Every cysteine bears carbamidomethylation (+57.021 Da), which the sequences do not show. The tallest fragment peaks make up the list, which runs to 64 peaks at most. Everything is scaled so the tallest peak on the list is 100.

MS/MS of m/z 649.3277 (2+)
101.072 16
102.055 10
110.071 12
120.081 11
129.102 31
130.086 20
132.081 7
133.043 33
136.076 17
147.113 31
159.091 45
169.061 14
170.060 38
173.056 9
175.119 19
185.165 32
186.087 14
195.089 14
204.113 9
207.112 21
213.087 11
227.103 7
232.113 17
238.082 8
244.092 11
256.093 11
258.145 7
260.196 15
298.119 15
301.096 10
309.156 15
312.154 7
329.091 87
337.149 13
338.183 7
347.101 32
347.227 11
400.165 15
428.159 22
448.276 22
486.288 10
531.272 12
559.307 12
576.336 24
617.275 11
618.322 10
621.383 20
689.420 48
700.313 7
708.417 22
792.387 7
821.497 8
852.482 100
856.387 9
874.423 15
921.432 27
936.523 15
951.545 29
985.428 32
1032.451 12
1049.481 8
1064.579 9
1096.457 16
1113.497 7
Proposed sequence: EGCVYLQTSLK (very high, 99%)
Mods: only the fixed ones; Chemical formula: C56H92N14O19S; Monoisotopic mass: 1296.6384 Da; Mass error: +1.9 ppm; Share of listed intensity explained: 47%; Bonds covered: 8 of 10; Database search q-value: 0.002; Residues whose order the peaks leave open: E1-C3
Assigned peaks:
101.072 16 imm(Q)
102.055 10 a1+
110.071 12 n/a
120.081 11 n/a
129.102 31 y1-H2O+
130.086 20 y1-NH3+
132.081 7 n/a
133.043 33 imm(C(cam))
136.076 17 imm(Y)
147.113 31 y1+
159.091 45 n/a
169.061 14 b2-H2O+
170.060 38 n/a
173.056 9 n/a
175.119 19 n/a
185.165 32 n/a
186.087 14 n/a
195.089 14 n/a
204.113 9 n/a
207.112 21 n/a
213.087 11 n/a
227.103 7 n/a
232.113 17 n/a
238.082 8 n/a
244.092 11 n/a
256.093 11 n/a
258.145 7 n/a
260.196 15 y2+
298.119 15 n/a
301.096 10 n/a
309.156 15 n/a
312.154 7 n/a
329.091 87 b3-H2O+
337.149 13 n/a
338.183 7 n/a
347.101 32 b3+
347.227 11 y3+
400.165 15 n/a
428.159 22 b4-H2O+
448.276 22 y4+
486.288 10 n/a
531.272 12 n/a
559.307 12 y5-NH3+
576.336 24 y5+
617.275 11 n/a
618.322 10 n/a
621.383 20 n/a
689.420 48 y6+
700.313 7 n/a
708.417 22 n/a
792.387 7 n/a
821.497 8 n/a
852.482 100 y7+
856.387 9 n/a
874.423 15 n/a
921.432 27 n/a
936.523 15 n/a
951.545 29 y8+
985.428 32 n/a
1032.451 12 n/a
1049.481 8 n/a
1064.579 9 n/a
1096.457 16 n/a
1113.497 7 n/a

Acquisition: The sample was sourced from Homo sapiens. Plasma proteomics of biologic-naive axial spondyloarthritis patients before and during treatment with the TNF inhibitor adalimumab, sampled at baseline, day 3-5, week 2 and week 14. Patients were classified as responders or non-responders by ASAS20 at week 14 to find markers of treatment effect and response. Recorded for this sample: material: depleted plasma; treatment: adalimumab; clinical group: axial spondyloarthritis, non-responder. Protease used: trypsin. Spectra from Q Exactive HF.